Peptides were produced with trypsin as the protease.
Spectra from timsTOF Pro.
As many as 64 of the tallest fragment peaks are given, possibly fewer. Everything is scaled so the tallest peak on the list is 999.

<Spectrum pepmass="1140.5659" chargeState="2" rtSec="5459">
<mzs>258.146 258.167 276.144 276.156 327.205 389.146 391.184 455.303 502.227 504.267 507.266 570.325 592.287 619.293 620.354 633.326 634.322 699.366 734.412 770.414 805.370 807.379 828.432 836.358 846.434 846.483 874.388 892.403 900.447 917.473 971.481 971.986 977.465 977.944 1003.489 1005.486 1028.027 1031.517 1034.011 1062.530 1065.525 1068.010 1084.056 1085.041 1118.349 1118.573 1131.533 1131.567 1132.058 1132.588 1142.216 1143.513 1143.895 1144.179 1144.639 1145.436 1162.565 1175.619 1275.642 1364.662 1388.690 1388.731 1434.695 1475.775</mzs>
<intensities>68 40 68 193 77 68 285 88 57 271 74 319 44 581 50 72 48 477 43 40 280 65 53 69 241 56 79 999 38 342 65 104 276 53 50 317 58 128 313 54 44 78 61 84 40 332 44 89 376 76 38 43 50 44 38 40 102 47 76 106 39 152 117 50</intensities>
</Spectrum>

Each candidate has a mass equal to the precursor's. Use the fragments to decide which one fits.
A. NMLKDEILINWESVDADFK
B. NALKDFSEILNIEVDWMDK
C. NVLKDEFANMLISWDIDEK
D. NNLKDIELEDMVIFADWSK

NVLKDEFANMLISWDIDEK, option C. The counts of b and y ions that match are 0 for A, 0 for B, 22 for C and 0 for D.

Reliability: very high
What each peak is:
  892.40 y7
  619.29 y5
  699.37 b6
  1132.06 precursor-17^2
  917.47 b8
  1118.57 y9
  570.33 b5
  1005.49 y8
  1034.01 y17^2
  391.18 y3
  805.37 y6
  977.47 y16^2
  504.27 y4
  846.43 b7
  276.16 y2
  1388.73 b12
  1031.52 b9
  1434.70 y12
  1162.57 b10
  1131.57 precursor-18^2
  455.30 b4
  874.39 y7-18
  327.21 b3
  1275.64 b11
  389.15 int(SWD)
  258.15 y2-18
  502.23 int(ISWD)
  828.43 b7-18
  1475.78 b13
  900.45 b8-17